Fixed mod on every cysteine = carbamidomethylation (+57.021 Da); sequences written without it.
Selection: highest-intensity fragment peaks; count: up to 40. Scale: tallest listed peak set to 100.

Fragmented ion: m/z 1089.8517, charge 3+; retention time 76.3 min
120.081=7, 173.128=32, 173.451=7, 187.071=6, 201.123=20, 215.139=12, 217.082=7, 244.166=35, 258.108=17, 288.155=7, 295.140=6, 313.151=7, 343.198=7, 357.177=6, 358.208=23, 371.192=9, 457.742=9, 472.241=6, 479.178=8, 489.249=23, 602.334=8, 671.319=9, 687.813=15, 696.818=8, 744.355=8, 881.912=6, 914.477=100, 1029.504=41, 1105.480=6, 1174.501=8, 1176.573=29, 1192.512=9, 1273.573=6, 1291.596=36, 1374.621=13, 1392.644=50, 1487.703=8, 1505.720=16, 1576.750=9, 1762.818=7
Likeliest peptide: SISSFDTTEHSVTIAGEITDFDPNTIMNPK
Chance of being right: 98%
Molecular formula: C141H219N35O52S
Precursor mass error: +1.3 ppm
Share of listed intensity explained: 85%
Species: Sulfurospirillum multivorans
Observed mass: 3266.533 Da
Order not fixed by the main ion series: S1-I2, S4-H10, V12-T13, G16-E17, I18-D20, P23-T25, P29-K30
Peak identities:
mz,ion
244.17,y2 +PK
358.21,y3 +N
489.25,y4 +M
602.33,y5 +I
914.48,y8 +PNT
457.74,y8^2+
1029.50,y9 +D
1176.57,y10 +F
201.12,b2 +SI
288.16,b3 +S
1105.48,b10
1192.51,b11 +S
696.82,b13^2+ +VT
1505.72,b14 +I
1576.75,b15 +A
1762.82,b17 +GE
881.91,b17^2+
357.18,b4-H2O
1174.50,b11-H2O
1273.57,b12-H2O
1374.62,b13-H2O
687.81,b13-H2O^2+
1487.70,b14-H2O
744.36,b14-H2O^2+
173.13,a2
187.07,int(GE)
215.14,int(TI)
217.08,int(DT)
258.11,int(AGE)
295.14,int(PNT-H2O)
313.15,int(PNT)
343.20,int(TIAG)
371.19,int(IAGE)
479.18,int(TDFD)
671.32,int(PNTIMN)
120.08,imm(F)

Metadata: Species listed for the study: Sulfurospirillum multivorans and Sulfurospirillum cavolei NBRC 109482. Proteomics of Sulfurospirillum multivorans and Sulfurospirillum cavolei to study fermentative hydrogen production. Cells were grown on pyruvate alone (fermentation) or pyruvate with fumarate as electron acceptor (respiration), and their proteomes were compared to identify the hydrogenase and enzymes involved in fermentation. The sample: material: cells; extract: crude extract, short SDS gel cleanup. Proteins were subjected to digestion with trypsin. MS instrument: Orbitrap Fusion | fragmentation: HCD.